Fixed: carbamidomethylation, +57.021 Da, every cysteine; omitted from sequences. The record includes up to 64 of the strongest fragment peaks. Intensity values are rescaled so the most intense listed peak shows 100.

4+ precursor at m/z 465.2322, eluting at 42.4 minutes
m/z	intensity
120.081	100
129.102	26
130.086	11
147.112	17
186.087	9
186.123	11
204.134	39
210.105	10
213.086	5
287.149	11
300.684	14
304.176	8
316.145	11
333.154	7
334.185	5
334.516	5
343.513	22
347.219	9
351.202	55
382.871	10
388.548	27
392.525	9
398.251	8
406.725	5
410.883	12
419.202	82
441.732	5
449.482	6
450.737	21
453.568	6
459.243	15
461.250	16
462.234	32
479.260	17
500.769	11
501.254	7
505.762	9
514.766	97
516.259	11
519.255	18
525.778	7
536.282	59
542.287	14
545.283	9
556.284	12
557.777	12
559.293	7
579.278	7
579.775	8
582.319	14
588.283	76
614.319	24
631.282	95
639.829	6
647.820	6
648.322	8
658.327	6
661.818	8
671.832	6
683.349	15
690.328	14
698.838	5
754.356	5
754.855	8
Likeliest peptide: FRDPDLRQM[Oxidation]FGQFGK, near certain
Molecular formula: C83H124N24O23S; Theoretical neutral mass: 1856.8992 Da; Precursor mass error: +0.3 ppm; Matched intensity: 85%; Bond coverage: 13 of 14; Measured neutral mass: 1856.900 Da
Ion assignments: 147.112 y1, 204.134 y2, 351.202 y3, 479.260 y4, 536.282 y5, 683.349 y6, 557.777 y9 2+, 614.319 y10 2+, 671.832 y11 2+, 304.176 b2, 419.202 b3, 210.105 b3 2+, 516.259 b4, 631.282 b5, 316.145 b5 2+, 450.737 b7 2+, 514.766 b8 2+, 343.513 b8 3+, 588.283 b9 2+, 392.525 b9 3+, 661.818 b10 2+, 690.328 b11 2+, 754.356 b12 2+, 129.102 y1-H2O, 130.086 y1-NH3, 186.123 y2-H2O, 461.250 y4-H2O, 462.234 y4-NH3, 519.255 y5-NH3, 525.778 y9-CH4SO 2+, 582.319 y10-CH4SO 2+, 639.829 y11-CH4SO 2+, 287.149 b2-NH3, 441.732 b7-H2O 2+, 505.762 b8-H2O 2+, 579.278 b9-H2O 2+, 579.775 b9-NH3 2+, 186.087 GQ internal, 213.086 DP internal, 333.154 FGQ internal, 398.251 LRQ internal, 545.283 LRQM[Oxidation] internal, 120.081 F immonium, 754.855 b12 2+ 13C

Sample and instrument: The specimen is from Homo sapiens. The protein sample was treated with trypsin for digestion. Fragmentation = HCD.